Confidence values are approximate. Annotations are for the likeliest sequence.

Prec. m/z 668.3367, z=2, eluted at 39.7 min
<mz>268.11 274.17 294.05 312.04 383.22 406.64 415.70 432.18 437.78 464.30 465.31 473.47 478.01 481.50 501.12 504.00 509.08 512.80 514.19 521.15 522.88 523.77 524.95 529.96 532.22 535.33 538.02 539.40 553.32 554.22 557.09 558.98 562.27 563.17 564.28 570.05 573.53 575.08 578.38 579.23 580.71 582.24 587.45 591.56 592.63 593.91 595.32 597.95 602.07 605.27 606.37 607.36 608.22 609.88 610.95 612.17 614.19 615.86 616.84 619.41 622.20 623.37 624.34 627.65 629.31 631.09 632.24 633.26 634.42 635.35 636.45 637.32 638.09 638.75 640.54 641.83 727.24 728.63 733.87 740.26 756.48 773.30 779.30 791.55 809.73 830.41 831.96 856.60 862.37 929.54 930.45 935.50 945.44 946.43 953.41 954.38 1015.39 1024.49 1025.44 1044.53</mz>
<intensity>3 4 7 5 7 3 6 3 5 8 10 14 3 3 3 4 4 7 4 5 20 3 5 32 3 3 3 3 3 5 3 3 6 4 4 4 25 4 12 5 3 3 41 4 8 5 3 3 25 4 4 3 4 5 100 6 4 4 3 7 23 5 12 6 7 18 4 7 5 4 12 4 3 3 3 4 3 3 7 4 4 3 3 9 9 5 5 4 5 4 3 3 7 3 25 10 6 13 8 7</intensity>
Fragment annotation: 953.41 y9, 1024.49 y10, 610.95 y12 2+, 312.04 b3, 383.22 b4, 636.45 b6, 773.30 b7, 945.44 b9, 473.47 b9 2+, 1044.53 b10, 522.88 b10 2+, 587.45 b11 2+, 631.09 b12 2+, 935.50 y9-H2O, 294.05 b3-H2O, 637.32 b6 isotope, 946.43 b9 isotope, 954.38 y9 isotope, 1025.44 y10 isotope
Peptide call: DPVAPRHTAVESG (0.99)
Calculated mass: 1334.6579 Da; Error: +0.7 ppm; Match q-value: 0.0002; From protein: Probable glutamate--tRNA ligase, cytoplasmic (gus1, O13775); Observed mass: 1334.659 Da

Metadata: This one is from Schizosaccharomyces pombe OY26. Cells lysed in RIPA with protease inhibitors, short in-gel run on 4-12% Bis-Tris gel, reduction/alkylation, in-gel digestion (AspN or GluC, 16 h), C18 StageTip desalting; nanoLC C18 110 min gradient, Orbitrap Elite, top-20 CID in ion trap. Experimental condition: strain: oy26; material: whole cell lysate; extract: in-gel digest with AspN. The digestion used Asp-N. Tandem mass spectra were obtained on LTQ Orbitrap Elite by means of CID fragmentation. Fragment m/z values are accurate only to about 0.5.